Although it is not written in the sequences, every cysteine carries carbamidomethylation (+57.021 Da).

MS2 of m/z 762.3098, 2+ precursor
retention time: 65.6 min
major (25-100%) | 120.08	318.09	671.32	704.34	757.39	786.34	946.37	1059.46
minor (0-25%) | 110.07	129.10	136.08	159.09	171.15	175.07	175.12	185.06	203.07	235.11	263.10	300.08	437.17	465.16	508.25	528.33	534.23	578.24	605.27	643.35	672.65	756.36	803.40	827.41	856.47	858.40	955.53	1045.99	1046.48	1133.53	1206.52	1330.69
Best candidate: DSDFLCDYGFER (0.99)
Modifications: only the fixed ones | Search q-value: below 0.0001 | Protein match: VPS10 domain-containing receptor SorCS2 (Sorcs2, Q9EPR5) | Protein's organism: Mus musculus | Stretches of unproven order: D1-S2, G9-E11
Identified fragments:
- 120.08: imm(F)
- 136.08: imm(Y)
- 175.07: a2
- 175.12: y1
- 185.06: b2-H2O
- 203.07: b2
- 235.11: int DF-CO
- 263.10: int DF
- 300.08: b3-H2O
- 318.09: b3
- 437.17: a4
- 465.16: b4
- 508.25: y4
- 671.32: y5
- 786.34: y6
- 946.37: y7
- 1059.46: y8
- 1206.52: y9

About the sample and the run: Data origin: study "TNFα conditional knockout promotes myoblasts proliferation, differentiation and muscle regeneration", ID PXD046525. Sample organism: Mus musculus. The study asks how loss of TNFα in muscle affects myoblast differentiation and which proteins in the TNFα pathway change. Primary myoblasts from floxed control and TNFα conditional knockout mice were differentiated for 2 days, and their nuclear and cytoplasmic proteins were profiled separately. Recorded for this sample: material: primary myoblasts; genotype: floxed control (Tnf flox); time: 2 days differentiation; extract: cytoplasmic protein fraction. The proteins underwent trypsin digestion. MS2 spectra: HCD, acquired on Orbitrap Exploris 480.